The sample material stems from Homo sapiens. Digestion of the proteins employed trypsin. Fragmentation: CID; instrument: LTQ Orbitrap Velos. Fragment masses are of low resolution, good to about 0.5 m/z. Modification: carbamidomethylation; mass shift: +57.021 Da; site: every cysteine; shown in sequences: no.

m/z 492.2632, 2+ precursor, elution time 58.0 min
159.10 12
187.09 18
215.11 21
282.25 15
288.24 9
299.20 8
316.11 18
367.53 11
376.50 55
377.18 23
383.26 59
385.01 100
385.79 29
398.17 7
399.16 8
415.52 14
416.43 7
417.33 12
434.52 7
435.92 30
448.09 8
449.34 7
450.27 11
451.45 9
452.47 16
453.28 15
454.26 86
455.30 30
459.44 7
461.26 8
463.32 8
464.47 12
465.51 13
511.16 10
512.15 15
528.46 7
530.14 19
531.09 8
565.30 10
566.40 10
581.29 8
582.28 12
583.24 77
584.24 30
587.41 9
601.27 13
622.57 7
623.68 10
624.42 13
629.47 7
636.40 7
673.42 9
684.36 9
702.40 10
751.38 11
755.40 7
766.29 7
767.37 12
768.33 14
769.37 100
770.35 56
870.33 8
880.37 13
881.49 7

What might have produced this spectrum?
LTWEATPR[Label:13C(6)15N(4)] (99%)

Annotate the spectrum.
159.10  immonium W
187.09  a(2)
215.11  b(2)
282.25  y(2)
383.26  y(3)
385.01  y(6) 2+
435.92  y(7) 2+
454.26  y(4)
455.30  y(4) M+1
512.15  b(4)-H2O
530.14  b(4)
531.09  b(4) M+1
565.30  y(5)-H2O
583.24  y(5)
584.24  y(5) M+1
601.27  b(5)
684.36  b(6)-H2O
702.40  b(6)
751.38  y(6)-H2O
769.37  y(6)
770.35  y(6) M+1
870.33  y(7)

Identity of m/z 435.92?
The peak at m/z 435.92 is y(7) 2+: the last 7 residues (TWEATPR), charge 2+.

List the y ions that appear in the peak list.
y2, y3, y4, y5, y6 and y7.